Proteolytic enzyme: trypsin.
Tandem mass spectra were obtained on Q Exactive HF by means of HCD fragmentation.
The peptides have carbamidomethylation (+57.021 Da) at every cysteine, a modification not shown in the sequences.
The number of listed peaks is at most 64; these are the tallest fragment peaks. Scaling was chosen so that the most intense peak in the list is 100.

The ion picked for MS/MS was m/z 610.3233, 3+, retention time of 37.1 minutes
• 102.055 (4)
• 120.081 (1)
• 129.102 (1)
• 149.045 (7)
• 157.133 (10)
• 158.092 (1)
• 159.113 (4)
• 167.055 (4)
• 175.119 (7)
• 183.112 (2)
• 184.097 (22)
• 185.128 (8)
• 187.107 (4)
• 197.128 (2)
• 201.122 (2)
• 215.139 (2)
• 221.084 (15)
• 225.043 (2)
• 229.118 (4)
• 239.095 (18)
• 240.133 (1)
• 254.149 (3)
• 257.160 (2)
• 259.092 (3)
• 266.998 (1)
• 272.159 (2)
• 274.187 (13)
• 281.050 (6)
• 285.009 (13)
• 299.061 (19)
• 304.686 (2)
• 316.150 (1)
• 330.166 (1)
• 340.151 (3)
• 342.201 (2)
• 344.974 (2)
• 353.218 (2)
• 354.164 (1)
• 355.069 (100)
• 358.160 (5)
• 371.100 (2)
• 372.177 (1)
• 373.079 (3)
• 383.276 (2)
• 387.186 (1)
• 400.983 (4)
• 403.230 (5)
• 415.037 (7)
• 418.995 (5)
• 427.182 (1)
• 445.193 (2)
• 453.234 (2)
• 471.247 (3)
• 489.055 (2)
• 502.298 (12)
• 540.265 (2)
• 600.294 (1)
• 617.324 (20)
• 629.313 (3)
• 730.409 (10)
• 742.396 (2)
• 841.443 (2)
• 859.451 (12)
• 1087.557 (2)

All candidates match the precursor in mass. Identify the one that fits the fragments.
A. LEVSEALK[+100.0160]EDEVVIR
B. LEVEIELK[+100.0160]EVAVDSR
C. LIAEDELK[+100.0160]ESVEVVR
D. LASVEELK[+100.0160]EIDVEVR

D - LASVEELK[+100.0160]EIDVEVR. Matching b and y ions: 7 for A, 3 for B, 3 for C and 12 for D.

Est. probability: 0.90
Fragment ions: 175.119 -> y1; 274.187 -> y2; 403.230 -> y3; 502.298 -> y4; 617.324 -> y5; 730.409 -> y6; 859.451 -> y7; 1087.557 -> y8; 185.128 -> b2; 272.159 -> b3; 629.313 -> b6; 742.396 -> b7; 158.092 -> y1-NH3; 257.160 -> y2-NH3; 600.294 -> y5-NH3; 841.443 -> y7-H2O; 254.149 -> b3-H2O; 353.218 -> b4-H2O; 157.133 -> a2; 316.150 -> int. SVE; 340.151 -> int. VEE-H2O; 354.164 -> int. EEL-H2O; 358.160 -> int. VEE; 372.177 -> int. EEL; 387.186 -> int. ASVE; 445.193 -> int. SVEE; 453.234 -> int. ELK[+100.0160]-H2O; 471.247 -> int. ELK[+100.0160]; 102.055 -> immonium E